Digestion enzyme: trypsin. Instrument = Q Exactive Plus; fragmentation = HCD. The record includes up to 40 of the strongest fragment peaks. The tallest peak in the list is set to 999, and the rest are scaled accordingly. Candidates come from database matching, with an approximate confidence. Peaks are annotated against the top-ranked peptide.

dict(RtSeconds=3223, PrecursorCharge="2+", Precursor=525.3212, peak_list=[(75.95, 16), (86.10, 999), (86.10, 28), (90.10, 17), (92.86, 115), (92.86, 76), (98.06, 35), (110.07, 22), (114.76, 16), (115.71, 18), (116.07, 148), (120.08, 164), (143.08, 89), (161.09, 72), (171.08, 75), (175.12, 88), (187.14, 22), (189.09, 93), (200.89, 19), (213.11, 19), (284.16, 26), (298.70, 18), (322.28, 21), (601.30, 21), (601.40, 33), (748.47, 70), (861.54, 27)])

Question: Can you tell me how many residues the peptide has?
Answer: Residues: 9.

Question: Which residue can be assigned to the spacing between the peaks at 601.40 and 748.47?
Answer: The spacing comes out at 147.07. That corresponds to phenylalanine (F), residue mass 147.07.

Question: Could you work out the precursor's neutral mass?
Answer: The neutral mass is 1048.628 Da, from (m/z − 1.00728) × 2.

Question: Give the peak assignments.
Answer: [(86.10, "imm L/I"), (120.08, "imm F"), (161.09, "a2"), (171.08, "b2-18"), (175.12, "y1"), (189.09, "b2"), (284.16, "b3-18"), (601.40, "y5"), (748.47, "y6")]

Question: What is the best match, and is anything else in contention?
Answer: STIFSLLLR 0.98